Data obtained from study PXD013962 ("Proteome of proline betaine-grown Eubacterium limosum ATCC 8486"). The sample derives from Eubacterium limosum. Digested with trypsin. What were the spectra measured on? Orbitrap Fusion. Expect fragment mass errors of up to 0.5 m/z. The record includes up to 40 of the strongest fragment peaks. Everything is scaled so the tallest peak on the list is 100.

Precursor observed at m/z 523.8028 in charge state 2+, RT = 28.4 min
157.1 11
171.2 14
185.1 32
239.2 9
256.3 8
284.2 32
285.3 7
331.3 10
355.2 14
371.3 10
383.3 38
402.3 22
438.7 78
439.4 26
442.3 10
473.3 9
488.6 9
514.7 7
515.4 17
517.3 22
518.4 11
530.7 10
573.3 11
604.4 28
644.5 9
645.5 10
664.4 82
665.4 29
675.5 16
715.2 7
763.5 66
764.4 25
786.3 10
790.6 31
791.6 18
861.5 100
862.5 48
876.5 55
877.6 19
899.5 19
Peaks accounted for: [(402.3, "y3+ +NIR"), (517.3, "y4+ +D"), (664.4, "y5+ +F"), (763.5, "y6+ +V"), (876.5, "y7+ +I"), (438.7, "y7++"), (488.6, "y8++ +V"), (171.2, "b2+ +AV"), (284.2, "b3+ +I"), (383.3, "b4+ +V"), (645.5, "b6+ +FD"), (157.1, "y1-H2O+"), (256.3, "a3+"), (514.7, "precursor-H2O++"), (665.4, "y5+ isotope"), (764.4, "y6+ isotope"), (877.6, "y7+ isotope")]
First choice: AVIVFDNIR, 99%
Modifications: none
Calculated mass: 1045.5920 Da
Matched intensity: 53%
Backbone bonds with an ion: 6 of 8
Neutral mass: 1045.591 Da